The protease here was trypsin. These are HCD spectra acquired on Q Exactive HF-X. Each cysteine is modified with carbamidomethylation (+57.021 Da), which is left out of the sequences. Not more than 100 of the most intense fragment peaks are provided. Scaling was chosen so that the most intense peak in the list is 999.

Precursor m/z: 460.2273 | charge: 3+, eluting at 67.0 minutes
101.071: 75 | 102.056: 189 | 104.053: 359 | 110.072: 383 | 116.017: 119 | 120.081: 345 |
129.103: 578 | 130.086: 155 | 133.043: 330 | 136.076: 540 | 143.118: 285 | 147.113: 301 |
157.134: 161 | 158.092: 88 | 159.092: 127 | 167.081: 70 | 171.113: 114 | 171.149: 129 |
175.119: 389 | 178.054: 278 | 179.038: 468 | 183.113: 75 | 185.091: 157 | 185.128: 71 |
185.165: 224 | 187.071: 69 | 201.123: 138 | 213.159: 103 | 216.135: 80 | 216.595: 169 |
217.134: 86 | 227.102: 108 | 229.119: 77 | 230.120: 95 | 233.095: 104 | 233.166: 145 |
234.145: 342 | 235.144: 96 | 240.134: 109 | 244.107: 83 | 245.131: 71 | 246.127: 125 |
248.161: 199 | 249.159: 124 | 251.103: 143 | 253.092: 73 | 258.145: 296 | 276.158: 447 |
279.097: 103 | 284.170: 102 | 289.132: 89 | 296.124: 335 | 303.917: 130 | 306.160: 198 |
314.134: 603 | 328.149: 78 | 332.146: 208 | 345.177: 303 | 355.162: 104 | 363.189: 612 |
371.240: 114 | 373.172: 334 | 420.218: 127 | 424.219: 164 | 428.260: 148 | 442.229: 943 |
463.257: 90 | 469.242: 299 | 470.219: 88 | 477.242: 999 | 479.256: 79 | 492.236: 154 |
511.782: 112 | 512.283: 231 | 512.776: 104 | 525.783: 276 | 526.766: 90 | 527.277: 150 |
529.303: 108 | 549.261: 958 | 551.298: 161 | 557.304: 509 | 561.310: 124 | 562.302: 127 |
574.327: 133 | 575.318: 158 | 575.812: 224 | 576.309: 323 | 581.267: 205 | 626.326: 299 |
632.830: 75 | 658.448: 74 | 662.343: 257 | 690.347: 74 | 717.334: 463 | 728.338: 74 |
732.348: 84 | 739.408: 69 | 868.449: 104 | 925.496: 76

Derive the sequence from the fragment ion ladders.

The precursor sits at m/z 460.2273 with charge 3+, so the neutral mass is 1377.660 Da.

In the y series, reading runs from the C-terminus and begins at water plus a proton (19.018):
y1 175.119: +156.101 = R
y2 306.160: +131.041 = M
y3 492.236: +186.076 = W
y4 549.261: +57.025 = G
y5 662.343: +113.082 = L/I
Intact peptide (MH+) less the final y ion: 716.32 = a stretch that the mass alone does not identify

Reading the b ions from the N-terminus, with a proton (1.007) as the start:
b? 371.240: +370.233 = a stretch that the mass alone does not identify
b? 428.260: +57.020 = G
b? 557.304: +129.044 = E
b? 717.334: +160.030 = C(+57.02)

Combined: [gap 370.233]GECLGWMR. These steps give only the mass of each gap. L stands for leucine or isoleucine, which have the same mass.

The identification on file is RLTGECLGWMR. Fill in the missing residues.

The gap of 370.233 is RLT, calculated 370.233.
Total: 1377.665 Da calculated, 1377.660 Da from the precursor.

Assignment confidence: 99%
Labelled peaks: y(1) at 175.119, y(2) at 306.160, y(3) at 492.236, y(4) at 549.261, y(5) at 662.343, b(3) at 371.240, b(4) at 428.260, b(5) at 557.304, b(6) at 717.334, y(1)-17 at 158.092, y(2)-17 at 289.132, imm. E at 102.056, imm. M at 104.053, imm. C(cam) at 133.043, imm. W at 159.092
Apparently also in the isolation window: MDYVEINIDHK/3 at m/z 459.56, with y(1) at 147.113, y(2) at 284.170, y(4) at 512.283, y(5) at 626.326, y(6) at 739.408, y(7) at 868.449